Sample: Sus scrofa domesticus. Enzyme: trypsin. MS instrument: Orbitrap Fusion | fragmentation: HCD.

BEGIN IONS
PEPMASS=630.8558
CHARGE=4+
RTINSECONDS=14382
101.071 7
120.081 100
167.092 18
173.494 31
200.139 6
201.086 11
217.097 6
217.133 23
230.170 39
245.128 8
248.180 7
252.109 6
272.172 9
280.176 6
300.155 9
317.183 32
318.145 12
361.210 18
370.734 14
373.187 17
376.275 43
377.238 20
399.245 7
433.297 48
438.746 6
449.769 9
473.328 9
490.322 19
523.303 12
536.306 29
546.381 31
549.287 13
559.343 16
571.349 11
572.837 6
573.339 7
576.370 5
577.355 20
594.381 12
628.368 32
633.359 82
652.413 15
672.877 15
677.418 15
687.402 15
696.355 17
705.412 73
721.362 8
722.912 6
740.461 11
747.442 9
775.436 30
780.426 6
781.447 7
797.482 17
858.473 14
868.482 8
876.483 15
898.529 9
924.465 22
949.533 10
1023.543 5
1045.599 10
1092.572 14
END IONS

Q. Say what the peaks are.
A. 101.071 = Q immonium | 120.081 = F immonium | 201.086 = internal-AE | 217.133 = internal-PF-CO | 230.170 = whole tag | 245.128 = internal-PF | 252.109 = internal-GH(+57.02) | 300.155 = internal-VAE | 370.734 = y4++ | 373.187 = internal-QPF | 376.275 = y1 | 377.238 = b1 | 399.245 = y5++ | 433.297 = y2 | 449.769 = y6++ | 490.322 = b2 | 523.303 = y7++ | 546.381 = y3 | 559.343 = b3-H2O | 572.837 = y8++ | 573.339 = y8++ 13C | 577.355 = b3 | 672.877 = y10++ | 677.418 = a4 | 687.402 = b4-H2O | 705.412 = b4 | 740.461 = y4 | 797.482 = y5 | 898.529 = y6 | 949.533 = b6 | 1045.599 = y7

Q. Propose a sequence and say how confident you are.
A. (+229.16)-FLSQPFQVAEVFTGH(+57.02)LGK(+229.16) [0.90]

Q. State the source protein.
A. ATP synthase subunit beta (ATP5F1B, K7GLT8), residues 505 to 522; it is shared, with other genes numbering 5.

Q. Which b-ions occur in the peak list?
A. b1, b2, b3, b4 and b6.

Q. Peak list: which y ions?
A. y1, y2, y3, y4, y5, y6, y7, y8 and y10.